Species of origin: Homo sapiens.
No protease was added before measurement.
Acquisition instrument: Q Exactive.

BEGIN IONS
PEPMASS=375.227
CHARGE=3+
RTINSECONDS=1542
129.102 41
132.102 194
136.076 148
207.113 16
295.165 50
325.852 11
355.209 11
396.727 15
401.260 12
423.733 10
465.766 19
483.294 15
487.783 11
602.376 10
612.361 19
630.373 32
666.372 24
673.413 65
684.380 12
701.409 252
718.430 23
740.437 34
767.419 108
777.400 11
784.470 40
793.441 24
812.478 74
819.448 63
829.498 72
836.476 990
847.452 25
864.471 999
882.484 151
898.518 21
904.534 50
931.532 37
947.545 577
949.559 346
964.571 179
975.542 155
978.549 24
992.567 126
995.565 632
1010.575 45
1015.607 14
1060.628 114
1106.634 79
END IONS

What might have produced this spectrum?
KPTRKFAYL, probability 98%

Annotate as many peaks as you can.
y8 995.565
int(PTRKFA) 701.409
y1 132.102
a8 964.571
b8-NH3 975.542
imm(Y) 136.076
b8 992.567
b7-NH3 812.478
b7 829.498
y2 295.165
int(PTRKF) 630.373
y7 898.518
int(PTR) 355.209
b8-H2O++ 487.783

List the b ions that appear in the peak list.
b7 and b8.

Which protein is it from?
Large ribosomal subunit protein uL13 (RPL13A, P40429), residues 130 to 138.

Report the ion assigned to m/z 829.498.
Peak m/z 829.498 -> b7: the first 7 residues (KPTRKFA), charge 1+.

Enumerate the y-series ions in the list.
y1, y2, y7 and y8.